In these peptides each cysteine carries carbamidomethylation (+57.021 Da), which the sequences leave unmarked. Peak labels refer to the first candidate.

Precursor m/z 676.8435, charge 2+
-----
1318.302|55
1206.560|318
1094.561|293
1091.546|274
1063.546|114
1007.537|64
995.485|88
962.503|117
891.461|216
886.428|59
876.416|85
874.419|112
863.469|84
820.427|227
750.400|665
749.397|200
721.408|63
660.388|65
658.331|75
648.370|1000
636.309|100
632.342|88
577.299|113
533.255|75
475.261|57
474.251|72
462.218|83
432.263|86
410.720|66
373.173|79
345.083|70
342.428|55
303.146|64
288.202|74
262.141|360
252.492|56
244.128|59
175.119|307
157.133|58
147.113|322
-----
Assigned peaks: 147.113 = y1 | 262.141 = y2 | 462.218 = y4 | 533.255 = y5 | 636.309 = b6 | 749.397 = b7 | 820.427 = b8 | 410.720 = b8^2 | 891.461 = b9 | 962.503 = b10 | 1091.546 = b11 | 1206.560 = b12 | 244.128 = y2-H2O | 373.173 = y3-H2O | 863.469 = a9 | 1063.546 = a11
Top candidate: RASSAYLAAAEDK
Estimated confidence: 0.99
PTMs: none | Precursor error: -0.6 ppm | Explained intensity: 42% | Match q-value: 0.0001 | From protein: TBC1 domain family member 2A (TBC1D2, Q9BYX2) | Position in protein: 344-356 | Species: Homo sapiens | Observed mass: 1351.672 Da

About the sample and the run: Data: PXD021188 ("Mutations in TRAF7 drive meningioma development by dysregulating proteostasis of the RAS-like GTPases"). This one is from Homo sapiens. The study asks how loss of the E3 ubiquitin ligase TRAF7, mutated in meningioma, rewires the proteome of primary meningeal cells. These shotgun proteome runs likely compare TRAF7 knockdown (shTRAF7) with GFP control knockdown (shGFP), in triplicate. Tryptic digests of meningeal cells; about 3 µg peptides on an Ultimate 3000 RSLCnano with in-house C18 column and 140 min gradient, coupled to a Q Exactive HF; data-dependent top-16 acquisition, positive mode, HCD. The sample: material: primary meningeal cells; extract: tryptic digest, total proteome. enzyme=trypsin. Data were collected on Q Exactive HF.